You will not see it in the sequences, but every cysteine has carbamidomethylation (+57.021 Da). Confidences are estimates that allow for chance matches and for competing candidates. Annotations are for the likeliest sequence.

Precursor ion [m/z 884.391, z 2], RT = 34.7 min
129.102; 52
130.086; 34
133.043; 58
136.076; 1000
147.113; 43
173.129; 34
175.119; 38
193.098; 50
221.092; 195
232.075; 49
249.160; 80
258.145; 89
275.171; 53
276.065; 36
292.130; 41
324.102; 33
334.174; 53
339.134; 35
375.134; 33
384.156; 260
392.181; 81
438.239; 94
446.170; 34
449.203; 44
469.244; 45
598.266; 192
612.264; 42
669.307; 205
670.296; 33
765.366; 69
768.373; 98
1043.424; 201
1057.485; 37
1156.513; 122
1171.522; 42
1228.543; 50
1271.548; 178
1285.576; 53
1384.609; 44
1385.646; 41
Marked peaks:
147.11,y(1) +K
275.17,y(2) +Q
438.24,y(3) +Y
598.27,y(4) +C
669.31,y(5) +A
768.37,y(6) +V
1043.42,y(8) +CD
1156.51,y(9) +L
1271.55,y(10) +D
1384.61,y(11) +L
221.09,b(2) +YG
384.16,b(3) +Y
612.26,b(5) +LD
129.10,y(1)-H2O
130.09,y(1)-NH3
258.15,y(2)-NH3
193.10,a(2)
232.08,int. AC
276.07,int. CD
292.13,int. YQ
324.10,int. CY
334.17,int. GYL
375.13,int. CDV
392.18,int. YLD
446.17,int. CDVA
449.20,int. GYLD
133.04,C(cam) immonium
136.08,Y immonium
Possible peptides:
1) YGYLDLCDVACYQK | 99%
Modified residues: only the fixed ones; Intensity explained: 86%; Neutral mass: 1766.767 Da; Stretches of unproven order: Y1-G2, C7-D8

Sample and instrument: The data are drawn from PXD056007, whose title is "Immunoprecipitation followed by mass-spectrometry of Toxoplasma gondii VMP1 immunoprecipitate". Sample from Toxoplasma gondii RH. The proteins underwent trypsin digestion. Fragmentation: HCD; instrument: Q Exactive HF.